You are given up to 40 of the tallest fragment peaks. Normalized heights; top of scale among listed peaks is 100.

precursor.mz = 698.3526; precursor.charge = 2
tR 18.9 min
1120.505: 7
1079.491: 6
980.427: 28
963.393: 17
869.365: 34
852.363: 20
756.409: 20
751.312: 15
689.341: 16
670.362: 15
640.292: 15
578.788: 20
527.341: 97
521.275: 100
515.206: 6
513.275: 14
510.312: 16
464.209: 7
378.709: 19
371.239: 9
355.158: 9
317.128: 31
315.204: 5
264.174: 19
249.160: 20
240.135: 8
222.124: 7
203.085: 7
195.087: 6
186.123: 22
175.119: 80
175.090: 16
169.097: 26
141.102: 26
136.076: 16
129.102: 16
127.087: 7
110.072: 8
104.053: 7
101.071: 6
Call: APAN[+0.9840]GLDNDPVRR
Estimated confidence: high
Mods: deamidation on N4; Elemental formula: C57H94N20O21; Calculated monoisotopic mass: 1394.6902 Da; Error: +0.3 ppm; Explained intensity: 60%; Protein match: FHA domain protein (MXAN_3104, Q1D7R6); Position in protein: 113-125; Protein's organism: Myxococcus xanthus; Observed mass: 1394.691 Da
Peak annotations:
141.102  a2
169.097  b2
175.119  y1
222.124  b3-H2O
240.135  b3
355.158  b4
378.709  y6^2
510.312  y4-NH3
521.275  y9^2
527.341  y4
578.788  y10^2
640.292  b7
689.341  parent-H2O^2
756.409  y6
869.365  b9

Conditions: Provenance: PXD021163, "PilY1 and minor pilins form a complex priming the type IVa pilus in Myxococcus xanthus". The sample originates from Myxococcus xanthus DK 1622. Conditions of this sample: strain: DK1622 derivative. Digestion of the proteins employed trypsin. Instrument of acquisition: Q Exactive.